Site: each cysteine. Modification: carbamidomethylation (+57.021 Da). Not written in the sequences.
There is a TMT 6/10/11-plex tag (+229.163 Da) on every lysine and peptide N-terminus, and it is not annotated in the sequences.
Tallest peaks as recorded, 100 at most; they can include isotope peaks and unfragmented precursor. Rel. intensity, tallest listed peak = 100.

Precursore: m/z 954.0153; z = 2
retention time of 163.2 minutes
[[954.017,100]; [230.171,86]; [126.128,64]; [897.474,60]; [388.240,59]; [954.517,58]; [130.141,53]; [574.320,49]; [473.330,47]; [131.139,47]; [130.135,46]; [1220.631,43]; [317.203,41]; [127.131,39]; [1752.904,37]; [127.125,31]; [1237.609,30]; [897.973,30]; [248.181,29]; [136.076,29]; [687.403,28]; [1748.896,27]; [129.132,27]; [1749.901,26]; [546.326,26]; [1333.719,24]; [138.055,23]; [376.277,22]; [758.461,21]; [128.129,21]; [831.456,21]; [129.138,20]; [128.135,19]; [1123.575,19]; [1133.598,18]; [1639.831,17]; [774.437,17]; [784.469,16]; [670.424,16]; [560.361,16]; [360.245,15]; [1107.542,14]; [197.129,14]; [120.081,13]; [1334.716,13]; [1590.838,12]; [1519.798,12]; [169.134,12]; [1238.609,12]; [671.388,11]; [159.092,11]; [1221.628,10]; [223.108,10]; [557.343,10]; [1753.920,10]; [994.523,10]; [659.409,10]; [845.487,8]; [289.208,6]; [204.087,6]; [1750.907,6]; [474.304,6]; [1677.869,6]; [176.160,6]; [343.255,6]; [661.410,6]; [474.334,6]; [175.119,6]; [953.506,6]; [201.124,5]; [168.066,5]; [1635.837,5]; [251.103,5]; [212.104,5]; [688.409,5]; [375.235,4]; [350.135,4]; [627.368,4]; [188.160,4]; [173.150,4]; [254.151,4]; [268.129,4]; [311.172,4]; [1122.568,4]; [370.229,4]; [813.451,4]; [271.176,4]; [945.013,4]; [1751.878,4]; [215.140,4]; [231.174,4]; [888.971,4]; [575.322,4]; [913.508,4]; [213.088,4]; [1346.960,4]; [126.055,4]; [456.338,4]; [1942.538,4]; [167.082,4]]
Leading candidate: SAWLSGYENPVVSRI 99%
Modified residues: only the fixed ones
Elemental formula: C84[13C]4H136N21[15N]O25
Theoretical neutral mass: 1906.0152 Da
Error: +0.5 ppm
Bond coverage: 11 of 14
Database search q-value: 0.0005
Organism: Homo sapiens
Precursor neutral mass: 1906.016 Da
What each peak is: [(126.128, "reporter"), (127.125, "reporter"), (127.131, "reporter"), (128.129, "reporter"), (128.135, "reporter"), (129.132, "reporter"), (129.138, "reporter"), (130.135, "reporter"), (130.141, "reporter"), (131.139, "reporter"), (136.076, "imm. Y"), (159.092, "imm. W"), (169.134, "int PV-CO"), (197.129, "int PV"), (201.124, "int LS"), (212.104, "int NP"), (230.171, "tag ion"), (231.174, "tag ion isotope"), (271.176, "y2-NH3"), (289.208, "a1"), (311.172, "int NPV"), (317.203, "b1"), (350.135, "int GYE"), (360.245, "a2"), (370.229, "b2-H2O"), (375.235, "y3"), (388.240, "b2"), (474.304, "y4"), (546.326, "a3"), (574.320, "b3"), (575.322, "b3 isotope"), (659.409, "a4"), (670.424, "y6"), (687.403, "b4"), (688.409, "b4 isotope"), (774.437, "b5"), (784.469, "y7"), (813.451, "b6-H2O"), (831.456, "b6"), (913.508, "y8"), (945.013, "precursor-H2O^2+"), (954.017, "precursor^2+"), (954.517, "precursor^2+ isotope"), (994.523, "b7"), (1123.575, "b8"), (1133.598, "y10"), (1220.631, "y11"), (1221.628, "y11 isotope"), (1237.609, "b9"), (1238.609, "b9 isotope"), (1333.719, "y12"), (1334.716, "y12 isotope"), (1519.798, "y13"), (1590.838, "y14")]

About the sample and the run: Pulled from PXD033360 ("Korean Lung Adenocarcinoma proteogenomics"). Origin (species): Homo sapiens. Sample details: material: lung tissue; clinical group: never-smoker lung adenocarcinoma without EGFR or ALK alteration; extract: tryptic peptides, high-pH reversed-phase fraction, global proteome; fraction: 11. Digest: trypsin. Instrument = Q Exactive; fragmentation = HCD.